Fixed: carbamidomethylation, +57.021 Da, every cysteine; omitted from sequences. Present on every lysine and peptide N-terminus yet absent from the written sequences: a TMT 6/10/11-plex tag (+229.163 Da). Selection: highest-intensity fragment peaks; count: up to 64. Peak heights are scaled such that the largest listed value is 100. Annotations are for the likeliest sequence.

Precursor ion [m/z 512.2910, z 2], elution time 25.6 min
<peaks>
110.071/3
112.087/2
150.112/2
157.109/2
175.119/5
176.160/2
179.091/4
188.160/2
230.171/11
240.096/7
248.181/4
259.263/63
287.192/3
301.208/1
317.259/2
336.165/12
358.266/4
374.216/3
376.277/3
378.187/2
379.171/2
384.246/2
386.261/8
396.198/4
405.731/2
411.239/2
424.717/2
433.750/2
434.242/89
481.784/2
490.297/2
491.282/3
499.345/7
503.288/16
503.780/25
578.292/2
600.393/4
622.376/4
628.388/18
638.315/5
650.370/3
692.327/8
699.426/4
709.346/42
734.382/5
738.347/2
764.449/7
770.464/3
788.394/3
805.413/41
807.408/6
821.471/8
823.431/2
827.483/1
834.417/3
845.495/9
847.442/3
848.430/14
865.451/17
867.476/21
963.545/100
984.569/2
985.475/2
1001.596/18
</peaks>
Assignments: -
Shortlist: no confident match

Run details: Species of origin: Bacillus subtilis PY79. The sample: strain: PY79; material: mature spores; extract: high pH reversed-phase peptide fraction; fraction: 3. Digestion was done with trypsin. Instrument | Orbitrap Fusion.